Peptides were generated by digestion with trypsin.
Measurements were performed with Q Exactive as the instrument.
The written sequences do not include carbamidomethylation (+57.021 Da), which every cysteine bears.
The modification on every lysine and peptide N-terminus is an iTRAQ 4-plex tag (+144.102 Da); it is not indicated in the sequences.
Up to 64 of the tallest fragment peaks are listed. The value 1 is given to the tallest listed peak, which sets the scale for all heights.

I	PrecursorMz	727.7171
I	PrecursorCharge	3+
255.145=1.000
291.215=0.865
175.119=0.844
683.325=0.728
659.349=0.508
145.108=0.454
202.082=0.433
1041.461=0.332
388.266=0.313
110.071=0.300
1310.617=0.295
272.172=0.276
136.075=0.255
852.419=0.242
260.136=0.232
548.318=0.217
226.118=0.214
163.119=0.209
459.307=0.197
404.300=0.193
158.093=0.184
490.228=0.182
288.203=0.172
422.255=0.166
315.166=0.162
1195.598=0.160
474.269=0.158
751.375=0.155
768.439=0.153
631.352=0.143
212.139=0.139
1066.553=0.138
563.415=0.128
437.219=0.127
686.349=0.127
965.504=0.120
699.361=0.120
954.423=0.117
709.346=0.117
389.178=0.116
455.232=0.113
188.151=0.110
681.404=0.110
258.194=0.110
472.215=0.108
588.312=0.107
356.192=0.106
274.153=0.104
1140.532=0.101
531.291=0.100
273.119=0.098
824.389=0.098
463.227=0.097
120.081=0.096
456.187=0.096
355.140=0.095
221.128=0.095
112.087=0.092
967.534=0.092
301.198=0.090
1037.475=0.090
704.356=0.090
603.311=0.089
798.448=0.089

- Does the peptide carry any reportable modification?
  Affirmative: deamidation on N3.

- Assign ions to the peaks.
  291.22 y1
404.30 y2
681.40 y5
768.44 y6
967.53 y9
258.19 b1
474.27 b3
531.29 b4
659.35 b5
631.35 a5
136.08 immonium Y
145.11 whole tag

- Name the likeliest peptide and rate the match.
  - ITN[Deamidated]GQPQQTTGAASGGYIK (confidence 98%)